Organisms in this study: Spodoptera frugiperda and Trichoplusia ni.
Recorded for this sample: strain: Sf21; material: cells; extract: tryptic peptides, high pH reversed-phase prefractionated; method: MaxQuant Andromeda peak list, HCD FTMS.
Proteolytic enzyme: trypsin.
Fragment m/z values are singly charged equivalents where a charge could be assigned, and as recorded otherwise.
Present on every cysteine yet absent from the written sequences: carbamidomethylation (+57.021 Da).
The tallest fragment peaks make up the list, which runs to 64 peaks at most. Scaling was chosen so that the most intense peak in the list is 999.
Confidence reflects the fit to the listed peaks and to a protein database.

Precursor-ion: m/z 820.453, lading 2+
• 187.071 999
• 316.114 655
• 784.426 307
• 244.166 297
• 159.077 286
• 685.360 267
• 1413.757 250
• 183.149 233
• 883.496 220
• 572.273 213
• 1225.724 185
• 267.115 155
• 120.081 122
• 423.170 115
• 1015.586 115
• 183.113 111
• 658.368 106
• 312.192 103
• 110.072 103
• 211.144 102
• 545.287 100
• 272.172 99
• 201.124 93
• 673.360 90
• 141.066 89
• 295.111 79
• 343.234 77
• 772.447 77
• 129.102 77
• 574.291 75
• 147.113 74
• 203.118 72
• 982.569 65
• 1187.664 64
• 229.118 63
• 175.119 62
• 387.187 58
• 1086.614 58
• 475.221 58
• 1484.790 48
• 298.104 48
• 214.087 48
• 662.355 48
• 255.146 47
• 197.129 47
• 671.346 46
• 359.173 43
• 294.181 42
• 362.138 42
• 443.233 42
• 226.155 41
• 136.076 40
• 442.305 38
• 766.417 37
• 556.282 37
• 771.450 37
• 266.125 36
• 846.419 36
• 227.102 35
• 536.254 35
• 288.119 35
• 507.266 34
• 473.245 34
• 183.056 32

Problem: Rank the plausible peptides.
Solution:
* GEEVPITMEIVVVPK	99%

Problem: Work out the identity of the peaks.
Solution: 147.11 y1; 244.17 y2; 343.23 y3; 442.31 y4; 1015.59 y9; 1225.72 y11; 187.07 b2; 316.11 b3; 129.10 y1-H2O; 226.16 y2-H2O; 298.10 b3-H2O; 159.08 a2; 288.12 a3; 294.18 internal PIT-H2O; 312.19 internal PIT; 362.14 internal TME; 443.23 internal PITM; 473.25 internal MEIV; 475.22 internal ITME; 572.27 internal PITME; 685.36 internal PITMEI

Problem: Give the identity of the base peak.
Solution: The peak at m/z 187.071 is b2: the first 2 residues (GE), charge 1+.